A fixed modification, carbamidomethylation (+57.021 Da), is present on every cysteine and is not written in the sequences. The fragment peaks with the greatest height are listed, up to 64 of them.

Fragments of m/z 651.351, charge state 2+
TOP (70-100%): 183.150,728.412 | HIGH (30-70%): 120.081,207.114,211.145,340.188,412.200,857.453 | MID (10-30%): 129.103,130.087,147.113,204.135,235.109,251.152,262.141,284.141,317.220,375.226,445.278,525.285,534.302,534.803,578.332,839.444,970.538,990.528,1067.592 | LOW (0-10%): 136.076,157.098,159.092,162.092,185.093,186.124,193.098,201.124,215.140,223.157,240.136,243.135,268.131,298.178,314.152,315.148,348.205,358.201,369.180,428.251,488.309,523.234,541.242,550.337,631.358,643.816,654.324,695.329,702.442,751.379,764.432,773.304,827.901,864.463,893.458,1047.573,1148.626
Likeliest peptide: FSPLEPWQIGK
Conf.: very strong, 99%
Backbone bonds with an ion: 9 of 10
Source protein: D-dopachrome decarboxylase (LOC113912686, A0A6J2BM54)
Taxon: Zalophus californianus
Measured neutral mass: 1300.687 Da
Residues the ladder does not order: F1-S2
Marked peaks: 147.113 y1, 204.135 y2, 317.220 y3, 445.278 y4, 631.358 y5, 728.412 y6, 857.453 y7, 970.538 y8, 1067.592 y9, 534.302 y9(2+), 235.109 b2, 129.103 y1-H2O, 130.087 y1-NH3, 186.124 y2-H2O, 428.251 y4-NH3, 839.444 y7-H2O, 314.152 b3-H2O, 207.114 a2, 157.098 internal SP-CO, 183.150 internal PL-CO, 185.093 internal SP, 211.145 internal PL, 215.140 internal LE-CO, 243.135 internal LE, 284.141 internal PW, 298.178 internal SPL, 315.148 internal WQ, 340.188 internal PLE, 412.200 internal PWQ, 525.285 internal PWQI, 541.242 internal EPWQ, 751.379 internal PLEPWQ, 120.081 immonium F, 159.092 immonium W, 534.803 y9(2+) M+1

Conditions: Biological source: Zalophus californianus. Proteomics of cerebrospinal fluid from stranded California sea lions to find candidate biomarkers of domoic acid toxicosis. Animals were grouped as acute toxicosis (n=8), chronic toxicosis (n=19) or no toxicosis (n=13), with 40 post-mortem CSF samples analysed label-free. Sample details: material: cerebrospinal fluid; setting: stranded animals in rehabilitation, collected post-mortem. Digestion was done with trypsin. Note that the instrument was Orbitrap Fusion Lumos.